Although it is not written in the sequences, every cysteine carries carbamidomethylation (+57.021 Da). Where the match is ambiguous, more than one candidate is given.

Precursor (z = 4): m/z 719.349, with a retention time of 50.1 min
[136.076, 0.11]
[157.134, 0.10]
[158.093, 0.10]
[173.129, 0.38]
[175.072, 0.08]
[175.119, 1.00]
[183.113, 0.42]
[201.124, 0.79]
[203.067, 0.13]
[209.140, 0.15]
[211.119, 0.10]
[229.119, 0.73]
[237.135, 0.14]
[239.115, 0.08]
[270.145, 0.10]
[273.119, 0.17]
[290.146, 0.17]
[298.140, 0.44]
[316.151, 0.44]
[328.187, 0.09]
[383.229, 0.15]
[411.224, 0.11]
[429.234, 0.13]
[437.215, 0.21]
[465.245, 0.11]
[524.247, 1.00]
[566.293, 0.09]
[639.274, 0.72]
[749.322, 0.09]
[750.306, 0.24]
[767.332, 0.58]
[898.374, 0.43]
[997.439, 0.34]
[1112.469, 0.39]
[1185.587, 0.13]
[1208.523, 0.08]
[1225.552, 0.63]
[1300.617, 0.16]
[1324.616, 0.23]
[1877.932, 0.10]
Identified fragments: 524.247 y4, 175.119 y1, 201.124 a2, 229.119 b2, 639.274 y5, 1225.552 y10, 767.332 y6, 298.140 b3-H2O, 316.151 b3, 898.374 y7, 1112.469 y9, 997.439 y8, 750.306 y6-NH3, 1324.616 y11, 437.215 y3, 273.119 y2-NH3, 290.146 y2, 209.140 HV-CO internal, 237.135 HV internal, 429.234 b4, 203.067 DS internal, 465.245 HVLD internal, 411.224 b4-H2O, 158.093 y1-NH3, 211.119 TH-CO internal, 1877.932 b16, 749.322 y6-H2O, 328.187 VLD internal, 1208.523 y10-NH3, 175.072 DS-CO internal, 239.115 TH internal
Match: IDSLLENDRQQTHVLDVMQDSFDR [near certain]
PTMs: none
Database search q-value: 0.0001

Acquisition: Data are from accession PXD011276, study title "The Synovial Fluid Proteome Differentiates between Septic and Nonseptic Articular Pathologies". The biological material was derived from Equus caballus. Experimental condition: material: synovial fluid; health: healthy; collection: post mortem, abattoir; extract: ProteoMiner low-abundance protein enrichment, on-bead tryptic digest. Digestion: trypsin. The data come from Q Exactive.